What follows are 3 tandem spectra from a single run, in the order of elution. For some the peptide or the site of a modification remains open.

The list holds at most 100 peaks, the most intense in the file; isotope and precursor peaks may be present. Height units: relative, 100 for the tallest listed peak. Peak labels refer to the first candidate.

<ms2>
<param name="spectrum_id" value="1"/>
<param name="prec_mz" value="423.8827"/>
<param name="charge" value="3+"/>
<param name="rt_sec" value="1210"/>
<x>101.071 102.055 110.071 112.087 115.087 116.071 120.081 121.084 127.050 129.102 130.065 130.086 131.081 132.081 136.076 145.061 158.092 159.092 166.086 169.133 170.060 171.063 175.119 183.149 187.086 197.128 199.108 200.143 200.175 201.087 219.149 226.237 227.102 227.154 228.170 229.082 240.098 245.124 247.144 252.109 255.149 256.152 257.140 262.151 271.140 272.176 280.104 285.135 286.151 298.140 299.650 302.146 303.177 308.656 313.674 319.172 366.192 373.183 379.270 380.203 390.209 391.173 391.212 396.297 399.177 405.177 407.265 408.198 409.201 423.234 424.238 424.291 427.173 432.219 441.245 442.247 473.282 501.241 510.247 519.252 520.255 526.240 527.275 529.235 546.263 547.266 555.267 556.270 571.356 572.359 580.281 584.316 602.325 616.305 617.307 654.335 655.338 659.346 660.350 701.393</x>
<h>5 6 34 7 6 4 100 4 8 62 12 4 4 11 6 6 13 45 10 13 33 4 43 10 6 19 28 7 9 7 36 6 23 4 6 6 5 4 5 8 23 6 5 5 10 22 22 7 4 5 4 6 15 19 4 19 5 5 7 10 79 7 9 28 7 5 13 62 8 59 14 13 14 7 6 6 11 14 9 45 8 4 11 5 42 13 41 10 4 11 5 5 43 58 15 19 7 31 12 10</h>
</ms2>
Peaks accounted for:
ion	m/z
y1	175.119
y2	262.151
y3	319.172
y4	390.209
y5	519.252
y6	616.305
y6++	308.656
b2	271.140
b3	408.198
b4	555.267
b5	654.335
y1-NH3	158.092
y2-NH3	245.124
y3-NH3	302.146
y4-NH3	373.183
y5-H2O	501.241
y6-H2O++	299.650
b3-NH3	391.173
a1	129.102
a3	380.203
a4	527.275
int. GS-H2O	127.050
int. GS	145.061
int. VP-CO	169.133
int. VP	197.128
int. PE-CO	199.108
int. EA	201.087
int. FV-CO	219.149
int. PE	227.102
int. FV	247.144
int. NH	252.109
int. HF-CO	257.140
int. HF	285.135
int. PEA	298.140
int. NHF	399.177
E immonium	102.055
H immonium	110.071
R-NH3 immonium	112.087
F immonium	120.081
F immonium 13C	121.084
y4 13C	391.212
b3 13C	409.201
y5 13C	520.255
b4 13C	556.270
y6 13C	617.307
b5 13C	655.338
Top candidate: (cam)-VNHFVPEAGSR
Confidence: moderate

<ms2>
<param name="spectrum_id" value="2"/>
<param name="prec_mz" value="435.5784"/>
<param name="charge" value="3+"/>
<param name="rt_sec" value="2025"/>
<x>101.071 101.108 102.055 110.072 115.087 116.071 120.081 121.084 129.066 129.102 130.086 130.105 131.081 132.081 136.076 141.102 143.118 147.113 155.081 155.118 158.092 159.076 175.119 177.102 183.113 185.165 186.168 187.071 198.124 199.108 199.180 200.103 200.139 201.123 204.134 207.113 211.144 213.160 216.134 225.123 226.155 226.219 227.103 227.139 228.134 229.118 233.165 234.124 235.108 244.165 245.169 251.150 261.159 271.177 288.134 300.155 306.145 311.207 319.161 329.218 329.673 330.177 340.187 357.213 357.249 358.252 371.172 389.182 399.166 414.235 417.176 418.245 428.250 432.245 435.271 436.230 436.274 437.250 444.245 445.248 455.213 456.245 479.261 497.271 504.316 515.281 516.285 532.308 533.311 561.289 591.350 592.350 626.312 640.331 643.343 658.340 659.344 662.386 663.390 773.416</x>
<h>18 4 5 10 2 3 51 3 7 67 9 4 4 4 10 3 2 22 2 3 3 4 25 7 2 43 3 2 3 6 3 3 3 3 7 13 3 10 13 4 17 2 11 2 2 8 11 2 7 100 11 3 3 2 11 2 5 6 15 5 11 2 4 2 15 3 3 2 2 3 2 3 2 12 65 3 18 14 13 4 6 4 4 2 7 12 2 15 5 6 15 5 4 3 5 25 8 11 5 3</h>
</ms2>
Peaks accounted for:
ion	m/z
y1	147.113
y2	244.165
y3	357.249
y4	504.316
y5	591.350
y6	662.386
b2	216.134
b3	329.218
b4	444.245
b5	515.281
b6	643.343
y1-H2O	129.102
y1-NH3	130.086
y2-H2O	226.155
y2-NH3	227.139
y7-NH3	773.416
b2-H2O	198.124
b2-NH3	199.108
b3-H2O	311.207
b5-H2O	497.271
b6-NH3	626.312
int. ASF-H2O	288.134
int. LDA	300.155
int. ASF	306.145
int. KLD	357.213
int. KLDA	428.250
Q immonium	101.071
K immonium	101.108
F immonium	120.081
F immonium 13C	121.084
y1-H2O 13C	130.105
y2 13C	245.169
y3 13C	358.252
b4 13C	445.248
b5 13C	516.285
y5 13C	592.350
y6 13C	663.390
Top candidate: SKLDAQASFLPK
Confidence: very high
Precursor error: -0.2 ppm
Backbone bonds with an ion: 10 of 11
Residues the ladder does not order: S1-K2

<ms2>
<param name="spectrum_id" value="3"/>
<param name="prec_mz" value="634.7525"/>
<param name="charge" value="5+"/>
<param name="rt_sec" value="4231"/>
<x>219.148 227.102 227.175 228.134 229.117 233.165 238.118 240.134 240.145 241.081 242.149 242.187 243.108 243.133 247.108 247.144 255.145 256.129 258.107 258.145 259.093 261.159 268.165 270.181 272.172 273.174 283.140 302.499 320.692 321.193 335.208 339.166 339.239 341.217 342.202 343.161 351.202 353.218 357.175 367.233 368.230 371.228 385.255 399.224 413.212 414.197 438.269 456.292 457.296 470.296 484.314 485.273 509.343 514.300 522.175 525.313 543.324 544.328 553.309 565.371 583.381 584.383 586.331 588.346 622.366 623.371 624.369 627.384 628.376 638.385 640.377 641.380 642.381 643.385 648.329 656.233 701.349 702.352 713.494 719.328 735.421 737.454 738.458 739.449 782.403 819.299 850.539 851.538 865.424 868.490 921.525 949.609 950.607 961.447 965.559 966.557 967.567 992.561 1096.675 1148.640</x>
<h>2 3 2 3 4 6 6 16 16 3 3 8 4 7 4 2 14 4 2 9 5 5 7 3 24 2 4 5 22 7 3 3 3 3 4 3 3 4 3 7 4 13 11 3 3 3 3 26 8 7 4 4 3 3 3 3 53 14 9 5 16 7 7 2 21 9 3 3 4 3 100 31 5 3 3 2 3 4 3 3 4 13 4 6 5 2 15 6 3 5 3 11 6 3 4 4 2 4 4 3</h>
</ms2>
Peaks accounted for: nothing assigned
Top candidate: no reliable match

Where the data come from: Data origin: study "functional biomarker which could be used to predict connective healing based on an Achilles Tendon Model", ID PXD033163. The sample under study is from Homo sapiens. Sample conditions: material: Achilles tendon biopsy; clinical group: acute Achilles tendon rupture; method: C18 nanoLC, Q Exactive HF, data-dependent HCD. The digest was prepared with trypsin. Ions fragmented via HCD.